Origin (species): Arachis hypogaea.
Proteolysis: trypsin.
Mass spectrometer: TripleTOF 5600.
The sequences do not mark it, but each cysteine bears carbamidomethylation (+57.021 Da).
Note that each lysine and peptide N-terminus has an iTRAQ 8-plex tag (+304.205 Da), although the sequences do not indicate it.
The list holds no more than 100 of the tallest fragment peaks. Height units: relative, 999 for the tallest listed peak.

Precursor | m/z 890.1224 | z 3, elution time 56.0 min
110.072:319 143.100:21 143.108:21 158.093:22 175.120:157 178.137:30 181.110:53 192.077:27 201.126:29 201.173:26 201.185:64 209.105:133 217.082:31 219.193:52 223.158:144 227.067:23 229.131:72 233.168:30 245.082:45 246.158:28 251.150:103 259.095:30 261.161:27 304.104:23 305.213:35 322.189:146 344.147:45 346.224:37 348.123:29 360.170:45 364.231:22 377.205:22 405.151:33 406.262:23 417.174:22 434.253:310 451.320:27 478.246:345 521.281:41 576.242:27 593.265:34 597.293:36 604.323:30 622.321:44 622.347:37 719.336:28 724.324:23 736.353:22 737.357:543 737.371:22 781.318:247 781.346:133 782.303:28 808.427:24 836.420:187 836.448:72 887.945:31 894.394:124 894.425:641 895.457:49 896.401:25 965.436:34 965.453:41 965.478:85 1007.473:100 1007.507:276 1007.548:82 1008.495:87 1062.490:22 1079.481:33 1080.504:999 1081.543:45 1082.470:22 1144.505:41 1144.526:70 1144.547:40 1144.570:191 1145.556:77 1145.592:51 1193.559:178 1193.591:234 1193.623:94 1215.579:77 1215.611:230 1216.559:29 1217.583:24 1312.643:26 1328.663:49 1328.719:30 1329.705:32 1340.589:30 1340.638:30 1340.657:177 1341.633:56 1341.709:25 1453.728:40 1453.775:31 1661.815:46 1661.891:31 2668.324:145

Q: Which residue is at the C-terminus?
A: Arginine [R].

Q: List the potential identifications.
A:
1. ESTDVEDLFIAHIIGMDTMAR, probability 99%

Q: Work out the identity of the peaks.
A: 110.072 -> immonium H, 158.093 -> y1-NH3, 175.120 -> y1, 181.110 -> internal AH-CO, 209.105 -> internal AH, 217.082 -> internal TD, 223.158 -> internal HI-CO, 229.131 -> y2-NH3, 233.168 -> internal LF-CO, 246.158 -> y2, 251.150 -> internal HI, 261.161 -> internal LF, 305.213 -> cleaved tag, 322.189 -> internal IAH, 344.147 -> internal DVE, 348.123 -> internal MDT, 360.170 -> y3-NH3, 406.262 -> a1, 434.253 -> b1, 478.246 -> y4, 521.281 -> b2, 576.242 -> y5-NH3, 593.265 -> y5, 604.323 -> b3-H2O, 622.347 -> b3, 724.324 -> y6, 737.357 -> b4, 781.346 -> y7, 836.420 -> b5, 887.945 -> b13²⁺, 894.425 -> y8, 965.478 -> b6, 1007.507 -> y9, 1062.490 -> b7-H2O, 1080.504 -> b7, 1144.570 -> y10, 1193.591 -> b8, 1215.611 -> y11, 1328.663 -> y12, 1340.657 -> b9, 1453.728 -> b10, 1661.815 -> b12, 2668.324 -> parent

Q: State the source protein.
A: Xylose isomerase (Ahy_B03g064806, A0A445A0D9), residues 410 to 430 (other genes whose proteins hold it: 2).

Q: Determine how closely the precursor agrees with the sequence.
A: Error in ppm: +9.8 (calculated m/z 890.1136).